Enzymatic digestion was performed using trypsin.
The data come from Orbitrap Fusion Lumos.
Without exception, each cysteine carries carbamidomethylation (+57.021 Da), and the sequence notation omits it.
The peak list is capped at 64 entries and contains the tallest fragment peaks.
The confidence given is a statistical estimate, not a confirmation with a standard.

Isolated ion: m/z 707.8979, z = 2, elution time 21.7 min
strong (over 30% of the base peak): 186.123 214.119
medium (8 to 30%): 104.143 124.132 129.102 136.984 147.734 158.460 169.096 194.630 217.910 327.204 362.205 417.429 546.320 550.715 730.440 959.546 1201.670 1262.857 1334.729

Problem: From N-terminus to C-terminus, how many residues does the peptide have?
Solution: A total of 13 residues.

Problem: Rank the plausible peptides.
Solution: NVLETQAIALTNK 99%

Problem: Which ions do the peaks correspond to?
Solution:
186.12 → a2
214.12 → b2
959.55 → y9
546.32 → y5
730.44 → y7
327.20 → b3
362.21 → y3
1201.67 → y11
129.10 → y1-H2O

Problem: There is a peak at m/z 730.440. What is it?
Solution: At m/z 730.440: y7, corresponding to the last 7 residues (AIALTNK), charge 1+.